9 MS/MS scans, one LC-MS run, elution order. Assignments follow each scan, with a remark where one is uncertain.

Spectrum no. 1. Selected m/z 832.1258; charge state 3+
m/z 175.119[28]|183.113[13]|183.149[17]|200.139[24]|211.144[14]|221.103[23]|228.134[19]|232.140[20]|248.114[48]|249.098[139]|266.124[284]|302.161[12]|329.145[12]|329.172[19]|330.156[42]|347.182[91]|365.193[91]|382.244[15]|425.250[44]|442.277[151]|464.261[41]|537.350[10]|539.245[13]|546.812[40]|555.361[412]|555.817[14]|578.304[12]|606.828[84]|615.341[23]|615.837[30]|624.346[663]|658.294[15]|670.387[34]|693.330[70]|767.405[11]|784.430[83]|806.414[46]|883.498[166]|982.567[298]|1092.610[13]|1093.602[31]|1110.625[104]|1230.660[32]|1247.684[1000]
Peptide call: none found

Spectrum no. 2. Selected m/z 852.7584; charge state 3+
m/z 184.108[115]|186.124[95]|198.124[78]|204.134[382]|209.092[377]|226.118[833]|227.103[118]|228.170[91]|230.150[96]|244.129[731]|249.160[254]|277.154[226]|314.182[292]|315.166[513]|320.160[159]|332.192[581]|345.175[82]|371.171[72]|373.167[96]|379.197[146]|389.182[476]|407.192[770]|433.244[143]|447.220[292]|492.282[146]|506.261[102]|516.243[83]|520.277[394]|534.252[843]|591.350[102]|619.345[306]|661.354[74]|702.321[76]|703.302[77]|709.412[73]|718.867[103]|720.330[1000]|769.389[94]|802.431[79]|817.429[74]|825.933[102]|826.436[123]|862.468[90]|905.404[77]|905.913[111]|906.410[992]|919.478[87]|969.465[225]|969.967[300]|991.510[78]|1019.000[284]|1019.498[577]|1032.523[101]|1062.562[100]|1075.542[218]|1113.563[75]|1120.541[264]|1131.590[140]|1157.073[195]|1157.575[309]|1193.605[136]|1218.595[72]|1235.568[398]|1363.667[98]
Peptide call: unknown

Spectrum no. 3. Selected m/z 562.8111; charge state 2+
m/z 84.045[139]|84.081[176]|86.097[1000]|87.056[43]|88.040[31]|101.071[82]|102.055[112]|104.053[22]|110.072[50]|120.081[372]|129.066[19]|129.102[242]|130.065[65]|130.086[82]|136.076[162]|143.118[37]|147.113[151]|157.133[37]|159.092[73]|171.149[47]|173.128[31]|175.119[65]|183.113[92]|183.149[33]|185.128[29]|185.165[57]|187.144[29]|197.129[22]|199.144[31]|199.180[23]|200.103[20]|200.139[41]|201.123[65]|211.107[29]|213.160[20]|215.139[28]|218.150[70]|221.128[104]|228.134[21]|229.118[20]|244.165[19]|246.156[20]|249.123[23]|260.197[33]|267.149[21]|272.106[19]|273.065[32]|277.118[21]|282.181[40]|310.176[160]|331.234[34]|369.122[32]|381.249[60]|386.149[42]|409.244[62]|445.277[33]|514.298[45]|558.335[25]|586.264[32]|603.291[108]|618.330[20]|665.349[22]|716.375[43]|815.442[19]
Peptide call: none found

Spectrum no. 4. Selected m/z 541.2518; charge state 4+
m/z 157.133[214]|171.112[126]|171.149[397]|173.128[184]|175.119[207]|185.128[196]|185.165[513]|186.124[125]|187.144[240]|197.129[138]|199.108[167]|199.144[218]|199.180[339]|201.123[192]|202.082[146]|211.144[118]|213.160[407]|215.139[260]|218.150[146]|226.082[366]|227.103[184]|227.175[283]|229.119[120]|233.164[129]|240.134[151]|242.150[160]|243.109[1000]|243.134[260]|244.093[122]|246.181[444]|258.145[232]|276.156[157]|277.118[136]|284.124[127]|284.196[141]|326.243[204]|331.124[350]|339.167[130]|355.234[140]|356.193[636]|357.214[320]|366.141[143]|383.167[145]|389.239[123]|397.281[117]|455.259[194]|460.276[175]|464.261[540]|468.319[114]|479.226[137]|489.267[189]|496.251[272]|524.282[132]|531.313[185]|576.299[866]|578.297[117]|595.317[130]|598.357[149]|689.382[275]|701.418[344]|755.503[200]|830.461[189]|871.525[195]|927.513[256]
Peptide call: unassigned

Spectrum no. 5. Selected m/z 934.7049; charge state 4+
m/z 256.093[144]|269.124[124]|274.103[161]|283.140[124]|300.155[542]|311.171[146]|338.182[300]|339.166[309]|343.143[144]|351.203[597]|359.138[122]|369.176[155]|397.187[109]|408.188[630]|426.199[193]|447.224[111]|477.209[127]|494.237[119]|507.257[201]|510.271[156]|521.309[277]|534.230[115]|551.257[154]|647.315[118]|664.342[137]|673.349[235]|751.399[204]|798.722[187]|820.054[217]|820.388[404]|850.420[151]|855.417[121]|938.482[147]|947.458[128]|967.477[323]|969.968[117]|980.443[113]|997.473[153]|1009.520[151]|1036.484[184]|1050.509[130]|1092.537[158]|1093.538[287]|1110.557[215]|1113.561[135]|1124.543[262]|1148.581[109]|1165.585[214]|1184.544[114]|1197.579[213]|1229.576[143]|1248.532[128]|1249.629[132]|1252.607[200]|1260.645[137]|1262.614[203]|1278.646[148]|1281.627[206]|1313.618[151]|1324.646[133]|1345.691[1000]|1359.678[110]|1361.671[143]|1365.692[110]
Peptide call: no peptide assigned

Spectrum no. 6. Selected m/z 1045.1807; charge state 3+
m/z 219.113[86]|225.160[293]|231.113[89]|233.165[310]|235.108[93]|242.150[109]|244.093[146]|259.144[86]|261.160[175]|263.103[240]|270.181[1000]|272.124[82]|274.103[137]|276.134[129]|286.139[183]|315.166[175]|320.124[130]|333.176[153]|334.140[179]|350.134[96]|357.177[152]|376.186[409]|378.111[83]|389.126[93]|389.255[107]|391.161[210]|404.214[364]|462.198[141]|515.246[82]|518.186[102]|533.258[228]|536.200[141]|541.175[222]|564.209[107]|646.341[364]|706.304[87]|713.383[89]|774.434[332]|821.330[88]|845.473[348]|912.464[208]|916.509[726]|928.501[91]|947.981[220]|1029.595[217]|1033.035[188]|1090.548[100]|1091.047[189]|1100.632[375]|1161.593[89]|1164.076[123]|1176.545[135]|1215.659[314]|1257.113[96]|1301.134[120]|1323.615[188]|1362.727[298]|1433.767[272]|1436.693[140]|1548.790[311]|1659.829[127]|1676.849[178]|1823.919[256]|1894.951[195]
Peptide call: none found
A peptide near this m/z would explain some peaks: GVLFDSGEFDGLAFQDAFDAIAAKLEAEGK, charge 3, m/z 1044.51; its peaks: b3 = 270.181; y3 = 333.176; y4 = 404.214; y5 = 533.258; y6 = 646.341; y7 = 774.434; y8 = 845.473; y9 = 916.509; y10 = 1029.595; y11 = 1100.632; y12 = 1215.659; y13 = 1362.727; y14 = 1433.767; y15 = 1548.790; y16 = 1676.849; y17 = 1823.919; y18 = 1894.951

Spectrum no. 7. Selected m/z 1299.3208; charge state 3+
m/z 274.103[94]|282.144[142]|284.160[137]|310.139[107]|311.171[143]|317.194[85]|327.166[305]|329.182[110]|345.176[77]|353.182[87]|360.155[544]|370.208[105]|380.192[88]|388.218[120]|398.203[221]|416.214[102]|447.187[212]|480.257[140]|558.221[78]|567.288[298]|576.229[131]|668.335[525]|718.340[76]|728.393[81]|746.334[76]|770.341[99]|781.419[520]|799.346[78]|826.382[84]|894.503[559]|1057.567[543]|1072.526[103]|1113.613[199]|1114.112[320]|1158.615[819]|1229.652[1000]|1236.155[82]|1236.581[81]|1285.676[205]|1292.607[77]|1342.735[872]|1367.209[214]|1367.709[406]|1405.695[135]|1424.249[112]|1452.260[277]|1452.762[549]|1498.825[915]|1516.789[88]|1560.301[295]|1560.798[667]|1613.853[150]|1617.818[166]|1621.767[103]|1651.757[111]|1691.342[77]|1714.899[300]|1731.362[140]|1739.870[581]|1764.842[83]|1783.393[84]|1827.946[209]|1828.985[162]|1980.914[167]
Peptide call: no peptide assigned

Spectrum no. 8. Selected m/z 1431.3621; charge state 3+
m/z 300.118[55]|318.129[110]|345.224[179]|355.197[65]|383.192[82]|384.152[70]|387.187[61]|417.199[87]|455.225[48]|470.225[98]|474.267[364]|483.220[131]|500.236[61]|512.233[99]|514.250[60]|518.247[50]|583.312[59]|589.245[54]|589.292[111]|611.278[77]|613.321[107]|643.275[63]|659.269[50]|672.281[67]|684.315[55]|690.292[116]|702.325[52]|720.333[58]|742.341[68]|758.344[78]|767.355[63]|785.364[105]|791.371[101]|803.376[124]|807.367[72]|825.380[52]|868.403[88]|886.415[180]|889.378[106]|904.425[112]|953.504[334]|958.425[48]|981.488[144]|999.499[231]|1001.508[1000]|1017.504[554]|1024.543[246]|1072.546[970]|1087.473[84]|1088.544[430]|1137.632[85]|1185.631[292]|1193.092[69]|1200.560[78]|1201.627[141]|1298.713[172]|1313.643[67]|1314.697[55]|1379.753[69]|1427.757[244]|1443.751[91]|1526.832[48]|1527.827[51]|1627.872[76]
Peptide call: not identified

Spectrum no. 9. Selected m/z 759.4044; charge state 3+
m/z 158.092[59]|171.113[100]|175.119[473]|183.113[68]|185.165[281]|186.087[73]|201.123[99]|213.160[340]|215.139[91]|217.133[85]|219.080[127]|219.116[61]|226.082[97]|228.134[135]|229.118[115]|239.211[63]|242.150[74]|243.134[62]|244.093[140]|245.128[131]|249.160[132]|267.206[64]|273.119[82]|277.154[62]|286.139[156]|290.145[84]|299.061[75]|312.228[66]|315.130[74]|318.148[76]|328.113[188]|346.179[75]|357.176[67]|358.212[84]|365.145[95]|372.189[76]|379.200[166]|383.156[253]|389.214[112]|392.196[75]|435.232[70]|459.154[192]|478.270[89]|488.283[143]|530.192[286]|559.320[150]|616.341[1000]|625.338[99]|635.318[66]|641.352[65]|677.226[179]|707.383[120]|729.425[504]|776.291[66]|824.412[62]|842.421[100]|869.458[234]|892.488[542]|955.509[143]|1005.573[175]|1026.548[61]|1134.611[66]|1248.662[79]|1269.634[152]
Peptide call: not identified
A peptide near this m/z would explain some peaks: VLVEEASNIANELYLGAVVDR, charge 3, m/z 758.74; its peaks: y1 = 175.119; b2 = 213.160; y2 = 290.145; b3 = 312.228; y3 = 389.214; y4 = 488.283; y5 = 559.320; y6 = 616.341; b6 = 641.352; y7 = 729.425; b8 = 842.421; y8 = 892.488; b9 = 955.509; y9 = 1005.573; b10 = 1026.548; y10 = 1134.611; y11 = 1248.662; b12 = 1269.634

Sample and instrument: The sample material stems from Aliivibrio salmonicida LFI1238. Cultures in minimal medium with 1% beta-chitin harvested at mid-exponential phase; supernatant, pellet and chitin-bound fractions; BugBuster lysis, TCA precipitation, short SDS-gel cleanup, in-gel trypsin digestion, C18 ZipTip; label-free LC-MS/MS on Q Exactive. Digestion protease: trypsin. The fragmentation method was HCD, and the measurements were made on Q Exactive.